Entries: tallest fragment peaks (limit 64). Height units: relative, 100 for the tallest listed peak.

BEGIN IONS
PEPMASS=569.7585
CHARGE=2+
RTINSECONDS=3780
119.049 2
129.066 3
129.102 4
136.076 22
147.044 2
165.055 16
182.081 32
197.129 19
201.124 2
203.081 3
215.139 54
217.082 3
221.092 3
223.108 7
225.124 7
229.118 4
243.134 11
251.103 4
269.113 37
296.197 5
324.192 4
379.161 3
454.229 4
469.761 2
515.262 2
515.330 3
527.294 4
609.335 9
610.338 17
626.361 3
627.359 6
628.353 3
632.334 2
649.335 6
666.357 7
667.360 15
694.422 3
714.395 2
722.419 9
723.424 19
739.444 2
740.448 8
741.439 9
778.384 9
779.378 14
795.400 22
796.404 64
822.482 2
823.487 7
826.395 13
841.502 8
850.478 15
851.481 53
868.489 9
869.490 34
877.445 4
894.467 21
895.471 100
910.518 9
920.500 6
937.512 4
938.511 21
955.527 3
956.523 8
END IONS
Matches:
1) DEKPLQDMY	0.80
Fragment assignments: 182.081 is y1, 136.076 is immonium Y, 826.395 is b7, 217.082 is a2
Probably co-isolated: ELVERLQSY (2+, m/z 568.80): 243.134 is b2, 269.113 is y2, 666.357 is y5, 795.400 is y6, 868.489 is b7, 894.467 is y7, 955.527 is b8

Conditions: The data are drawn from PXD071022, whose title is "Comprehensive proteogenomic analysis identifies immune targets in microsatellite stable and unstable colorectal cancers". This sample is of Homo sapiens origin. The sample: material: primary tumor tissue (large intestine); clinical group: colorectal adenocarcinoma; extract: HLA class I peptides (W6/32 immunoprecipitation). The analysis was done without digesting the sample with a protease. Measurements were performed with Orbitrap Ascend as the instrument.